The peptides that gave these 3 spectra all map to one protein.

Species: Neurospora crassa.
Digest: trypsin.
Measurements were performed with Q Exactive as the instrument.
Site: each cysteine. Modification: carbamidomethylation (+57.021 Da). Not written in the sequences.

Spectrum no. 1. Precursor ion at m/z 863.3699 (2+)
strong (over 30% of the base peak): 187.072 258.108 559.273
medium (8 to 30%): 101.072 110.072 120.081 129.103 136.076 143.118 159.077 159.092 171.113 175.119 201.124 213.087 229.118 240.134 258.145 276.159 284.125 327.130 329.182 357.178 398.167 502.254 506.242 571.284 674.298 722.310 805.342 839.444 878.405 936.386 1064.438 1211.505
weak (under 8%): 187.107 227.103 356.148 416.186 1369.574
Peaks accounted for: y2+ (276.159), y4+ (502.254), y5+ (559.273), y6+ (674.298), y7+ (805.342), y8+ (936.386), y10+ (1064.438), y11+ (1211.505), y13+ (1369.574), b2+ (187.072), b3+ (258.108), b4+ (357.178), y1-H2O+ (129.103), y2-H2O+ (258.145), a2+ (159.077), a4+ (329.182), int AV-CO (143.118), int AV (171.113), int VS (187.107), int PE (227.103), int GPE (284.125), int PEE (356.148), imm. F (120.081)
Candidates, best first:
#1 DAAVSAFGAMMDGPEEK: 90%

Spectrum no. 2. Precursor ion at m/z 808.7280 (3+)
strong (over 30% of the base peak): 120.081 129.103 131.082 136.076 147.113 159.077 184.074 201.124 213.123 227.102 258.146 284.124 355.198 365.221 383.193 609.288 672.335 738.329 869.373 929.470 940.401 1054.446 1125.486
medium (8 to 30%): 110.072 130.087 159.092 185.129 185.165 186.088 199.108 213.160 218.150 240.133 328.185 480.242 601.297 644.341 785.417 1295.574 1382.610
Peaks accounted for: y1+ (147.113), y2+ (218.150), y3+ (365.221), y4+ (480.242), y5+ (609.288), y6+ (738.329), y7+ (869.373), y8+ (940.401), y9+ (1054.446), y10+ (1125.486), y12+ (1295.574), y13+ (1382.610), b2+ (159.077), b3+ (258.146), b4+ (355.198), b10+ (929.470), y1-H2O+ (129.103), y1-NH3+ (130.087), y2-NH3+ (201.124), b3-H2O+ (240.133), a2+ (131.082), int AI (185.129), int AN (186.088), int PE-CO (199.108), int PE (227.102), int PEG (284.124), int VPEG (383.193), int PEGVFA (601.297), imm. F (120.081)
Candidates, best first:
#1 SAVPEGVFAAISGLANAMEEDFAK: 99%

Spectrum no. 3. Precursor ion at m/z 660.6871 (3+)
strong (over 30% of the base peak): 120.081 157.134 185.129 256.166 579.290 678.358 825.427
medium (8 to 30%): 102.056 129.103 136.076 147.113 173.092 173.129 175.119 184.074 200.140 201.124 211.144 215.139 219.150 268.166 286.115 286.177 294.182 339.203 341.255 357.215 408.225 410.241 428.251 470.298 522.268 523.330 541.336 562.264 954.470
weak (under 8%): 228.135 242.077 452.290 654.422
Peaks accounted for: y1+ (147.113), y2+ (294.182), y3+ (408.225), y4+ (522.268), y5+ (579.290), y6+ (678.358), y7+ (825.427), y8+ (954.470), b2+ (185.129), b3+ (256.166), b5+ (470.298), b6+ (541.336), b7+ (654.422), y1-H2O+ (129.103), y5-NH3+ (562.264), b5-H2O+ (452.290), b6-H2O+ (523.330), a2+ (157.134), int TA (173.092), int SL-CO (173.129), int SL (201.124), int IT (215.139), int AIT-H2O (268.166), int GNN (286.115), int AIT (286.177), int AAIT (357.215), imm. E (102.056), imm. F (120.081)
Candidates, best first:
#1 LAAITALGDSLEFVGNNFK: 98%

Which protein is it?
Importin-95 (NCU02011, Q7SFM1).

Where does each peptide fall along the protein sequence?
LAAITALGDSLEFVGNNFK (199-217), DAAVSAFGAMMDGPEEK (389-405), SAVPEGVFAAISGLANAMEEDFAK (618-641).

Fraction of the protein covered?
60/876 residues (7%).